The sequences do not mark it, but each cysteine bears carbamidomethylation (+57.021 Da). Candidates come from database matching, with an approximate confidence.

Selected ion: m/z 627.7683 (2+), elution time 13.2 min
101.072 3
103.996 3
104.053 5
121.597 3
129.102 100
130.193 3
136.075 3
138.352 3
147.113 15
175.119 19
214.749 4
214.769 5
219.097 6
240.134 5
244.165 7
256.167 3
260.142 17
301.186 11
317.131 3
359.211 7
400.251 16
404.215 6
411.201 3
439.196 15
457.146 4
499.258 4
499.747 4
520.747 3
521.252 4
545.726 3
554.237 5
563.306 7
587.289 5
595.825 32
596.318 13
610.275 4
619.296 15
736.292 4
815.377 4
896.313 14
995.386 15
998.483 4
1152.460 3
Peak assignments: 219.097: y2 +AE, 404.215: y4 +GK, 896.313: y8, 995.386: y9 +V, 260.142: b2 +MK, 359.211: b3 +V, 736.292: b6 +CGC, 554.237: b10^2, 545.726: b10-NH3^2, 104.053: imm(M)
Leading candidate: MKVCGCDGKAE (confidence 0.99)
Monoisotopic mass: 1253.5203 Da | Mass error: +1.4 ppm | Bond coverage: 6 of 10 | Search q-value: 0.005 | Order taken from the database: M1-K2, C4-C6, G8-K9

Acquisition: Cleavage enzyme: trypsin.